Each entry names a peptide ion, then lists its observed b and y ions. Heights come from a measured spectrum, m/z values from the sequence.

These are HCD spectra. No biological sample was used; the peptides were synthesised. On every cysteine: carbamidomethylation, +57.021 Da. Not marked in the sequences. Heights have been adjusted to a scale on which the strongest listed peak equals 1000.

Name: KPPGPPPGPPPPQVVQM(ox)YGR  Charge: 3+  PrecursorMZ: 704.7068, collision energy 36
(175.119, 68) <y1>,
(226.155, 195) <b2>,
(232.140, 41) <y2>,
(239.145, 27) <b5(2+)>,
(287.671, 147) <b6(2+)>,
(323.208, 140) <b3>,
(336.197, 124) <b7(2+)>,
(364.708, 228) <b8(2+)>,
(380.229, 98) <b4>,
(395.204, 70) <y3>,
(413.235, 318) <b9(2+)>,
(461.761, 245) <b10(2+)>,
(477.282, 137) <b5>,
(510.287, 120) <b11(2+)>,
(542.239, 54) <y4>,
(547.277, 54) <y9(2+)>,
(558.814, 29) <b12(2+)>,
(574.335, 178) <b6>,
(595.803, 218) <y10(2+)>,
(622.843, 35) <b13(2+)>,
(644.329, 72) <y11(2+)>,
(670.298, 114) <y5>,
(671.388, 101) <b7>,
(692.856, 38) <y12(2+)>,
(728.409, 1000) <b8>,
(769.366, 129) <y6>,
(818.419, 18) <y15(2+)>,
(825.462, 179) <b9>,
(868.435, 124) <y7>,
(922.515, 74) <b10>,
(969.501, 10) <b19(2+)>,
(996.493, 55) <y8>,
(1019.567, 17) <b11>,
(1093.546, 267) <y9>,
(1190.599, 159) <y10>,
(1244.679, 32) <b13>,
(1287.651, 64) <y11>

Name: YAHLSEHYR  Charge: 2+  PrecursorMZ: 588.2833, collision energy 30
(175.119, 86) <y1>,
(235.108, 40) <b2>,
(338.182, 51) <y2>,
(372.167, 404) <b3>,
(402.704, 28) <y6(2+)>,
(471.233, 1000) <y7(2+)>,
(475.241, 97) <y3>,
(485.251, 76) <b4>,
(506.752, 232) <y8(2+)>,
(604.284, 68) <y4>,
(691.316, 634) <y5>,
(804.400, 544) <y6>,
(838.384, 14) <b7>,
(941.459, 136) <y7>,
(1012.496, 17) <y8>

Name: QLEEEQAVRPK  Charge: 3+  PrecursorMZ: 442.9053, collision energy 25
(147.113, 54) <y1>,
(200.637, 25) <y3(2+)>,
(242.150, 51) <b2>,
(244.166, 161) <y2>,
(250.171, 80) <y4(2+)>,
(285.690, 171) <y5(2+)>,
(349.719, 156) <y6(2+)>,
(371.193, 16) <b3>,
(400.267, 278) <y3>,
(414.240, 272) <y7(2+)>,
(478.762, 521) <y8(2+)>,
(499.335, 478) <y4>,
(500.235, 36) <b4>,
(543.283, 1000) <y9(2+)>,
(570.372, 658) <y5>,
(590.801, 50) <b10(2+)>,
(599.825, 174) <y10(2+)>,
(629.278, 73) <b5>,
(698.431, 162) <y6>,
(757.336, 21) <b6>,
(827.473, 62) <y7>,
(956.516, 15) <y8>